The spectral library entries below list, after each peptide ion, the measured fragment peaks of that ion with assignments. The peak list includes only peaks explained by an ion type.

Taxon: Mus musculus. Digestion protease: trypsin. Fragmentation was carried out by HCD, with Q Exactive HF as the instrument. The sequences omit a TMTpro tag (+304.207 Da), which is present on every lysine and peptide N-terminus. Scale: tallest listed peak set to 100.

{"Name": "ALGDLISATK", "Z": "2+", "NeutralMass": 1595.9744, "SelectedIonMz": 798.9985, "peakList": {"286.140": [6, "internal LGD"], "305.215": [24, "intact tag"], "348.257": [16, "a1"], "376.252": [57, "b1"], "399.225": [5, "internal LGDL"], "451.321": [37, "y1"], "461.341": [6, "a2"], "489.337": [27, "b2"], "546.359": [11, "b3"], "552.370": [35, "y2"], "623.407": [26, "y3"], "661.387": [100, "b4"], "692.429": [6, "y4-H2O"], "710.440": [63, "y4"], "746.476": [9, "a5"], "774.471": [62, "b5"], "789.994": [4, "parent-H2O²⁺"], "823.524": [21, "y5"], "859.561": [9, "a6"], "887.556": [48, "b6"], "936.609": [21, "y6"], "946.591": [2, "a7"], "956.577": [12, "b7-H2O"], "974.588": [18, "b7"], "1027.614": [11, "b8-H2O"], "1045.625": [7, "b8"], "1051.634": [4, "y7"], "1108.657": [14, "y8"], "1128.663": [3, "b9-H2O"], "1146.673": [8, "b9"], "1221.742": [12, "y9"]}}
Confidence: near certain

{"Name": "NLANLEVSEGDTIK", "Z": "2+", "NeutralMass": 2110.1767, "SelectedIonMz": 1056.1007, "peakList": {"305.215": [26, "intact tag"], "391.263": [6, "a1"], "419.258": [61, "b1"], "451.321": [100, "y1"], "504.348": [19, "a2"], "532.344": [46, "b2"], "564.406": [19, "y2"], "575.386": [7, "a3"], "603.381": [45, "b3"], "665.455": [51, "y3"], "689.430": [6, "a4"], "717.425": [59, "b4"], "780.482": [7, "y4"], "802.514": [12, "a5"], "830.509": [37, "b5"], "837.504": [30, "y5"], "931.558": [7, "a6"], "942.525": [8, "b6-NH3"], "959.552": [65, "b6"], "966.547": [11, "y6"], "1047.093": [10, "parent-H2O²⁺"], "1053.579": [44, "y7"], "1058.621": [35, "b7"], "1145.653": [9, "b8"], "1152.648": [19, "y8"], "1274.695": [9, "b9"], "1281.691": [15, "y9"], "1394.775": [10, "y10"], "1418.759": [9, "a11"], "1446.744": [15, "b11"], "1508.818": [8, "y11"], "1547.793": [6, "b12"], "1579.855": [7, "y12"], "1660.877": [5, "b13"]}}
Confidence: near certain

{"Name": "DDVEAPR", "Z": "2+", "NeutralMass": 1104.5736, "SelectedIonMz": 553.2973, "peakList": {"102.056": [8, "Imm-E"], "112.087": [7, "Imm-R-NH3"], "158.093": [10, "y1-NH3"], "175.119": [30, "y1"], "187.109": [2, "internal DV-CO"], "215.104": [2, "internal DV"], "229.118": [2, "internal VE"], "255.146": [56, "y2-NH3"], "272.172": [24, "y2"], "326.183": [11, "y3-NH3"], "343.210": [77, "y3"], "344.146": [2, "internal DVE"], "420.242": [9, "b1"], "472.253": [6, "y4"], "535.270": [42, "b2"], "571.322": [100, "y5"], "634.340": [26, "b3"], "669.324": [3, "y6-NH3"], "686.349": [61, "y6"], "735.389": [6, "a4"], "763.382": [41, "b4"], "834.421": [14, "b5"]}}
Confidence: near certain

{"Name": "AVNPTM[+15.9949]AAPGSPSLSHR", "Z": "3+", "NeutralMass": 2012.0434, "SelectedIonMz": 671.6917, "peakList": {"110.072": [4, "Imm-H"], "155.082": [7, "internal PG"], "175.120": [13, "y1"], "191.086": [5, "internal M[+15.9949]A-CO"], "214.119": [2, "internal VN"], "219.081": [7, "internal M[+15.9949]A"], "225.099": [2, "internal SH"], "242.114": [6, "internal PGS"], "290.118": [2, "internal M[+15.9949]AA"], "305.215": [2, "intact tag"], "312.179": [3, "y2"], "328.133": [9, "internal PTM[+15.9949]-H2O"], "346.144": [3, "internal PTM[+15.9949]"], "348.257": [3, "a1"], "348.694": [3, "y6²⁺"], "376.252": [15, "b1"], "382.184": [2, "y3-NH3"], "383.205": [2, "y7-H2O²⁺"], "399.211": [4, "y3"], "417.181": [4, "internal PTM[+15.9949]A"], "469.248": [5, "y9²⁺"], "475.322": [21, "b2"], "512.295": [2, "y4"], "561.371": [4, "a3"], "589.366": [100, "b3"], "599.328": [3, "y5"], "679.353": [3, "y6-NH3"], "696.381": [16, "y6"], "769.456": [12, "b5-H2O"], "783.413": [5, "y7"], "787.467": [8, "b5"], "840.435": [12, "y8"], "919.478": [5, "y9-H2O"], "920.462": [7, "y9-NH3"], "937.489": [86, "y9"], "1008.526": [8, "y10"], "1079.563": [9, "y11"], "1162.600": [5, "y12-CH4SO"]}}
Confidence: near certain